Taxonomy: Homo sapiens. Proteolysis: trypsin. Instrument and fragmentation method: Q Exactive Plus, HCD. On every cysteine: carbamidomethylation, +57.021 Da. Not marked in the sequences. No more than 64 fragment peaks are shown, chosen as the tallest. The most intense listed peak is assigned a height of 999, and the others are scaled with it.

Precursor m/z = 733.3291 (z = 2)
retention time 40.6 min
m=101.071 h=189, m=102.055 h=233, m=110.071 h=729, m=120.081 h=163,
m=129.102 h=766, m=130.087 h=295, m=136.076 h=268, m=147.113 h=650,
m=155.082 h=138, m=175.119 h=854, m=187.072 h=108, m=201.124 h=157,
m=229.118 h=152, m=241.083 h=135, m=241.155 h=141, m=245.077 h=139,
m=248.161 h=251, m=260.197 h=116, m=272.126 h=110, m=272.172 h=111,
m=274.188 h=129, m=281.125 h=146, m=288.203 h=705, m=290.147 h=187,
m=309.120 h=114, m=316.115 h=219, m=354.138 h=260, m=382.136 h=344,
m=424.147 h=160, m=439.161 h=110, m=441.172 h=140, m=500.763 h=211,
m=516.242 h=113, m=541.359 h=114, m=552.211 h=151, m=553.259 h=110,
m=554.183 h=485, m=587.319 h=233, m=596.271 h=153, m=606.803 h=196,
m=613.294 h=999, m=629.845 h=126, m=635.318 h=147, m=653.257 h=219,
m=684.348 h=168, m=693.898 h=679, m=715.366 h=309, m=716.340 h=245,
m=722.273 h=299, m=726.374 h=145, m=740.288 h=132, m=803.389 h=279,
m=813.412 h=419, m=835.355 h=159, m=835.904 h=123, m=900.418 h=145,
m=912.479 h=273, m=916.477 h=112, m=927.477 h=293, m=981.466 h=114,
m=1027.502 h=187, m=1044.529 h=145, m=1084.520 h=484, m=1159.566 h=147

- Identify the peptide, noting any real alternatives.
  (ac)-SDHGDVSLPPEDR
Probability: 99%

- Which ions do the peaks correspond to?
  a1 (102.06), Imm-H (110.07), y1 (175.12), int(SL) (201.12), b2 (245.08), int(GDV) (272.13), y2 (290.15), a3 (354.14), b3 (382.14), b4 (439.16), y4 (516.24), b5 (554.18), y5-17 (596.27), y5 (613.29), b6 (653.26), b7-18 (722.27), y6 (726.37), b7 (740.29), y7 (813.41), b8-18 (835.36), y8 (912.48), y9 (1027.50), y10 (1084.52)

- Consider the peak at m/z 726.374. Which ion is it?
  What appears at m/z 726.374 is y6, namely the last 6 residues (LPPEDR), charge 1+.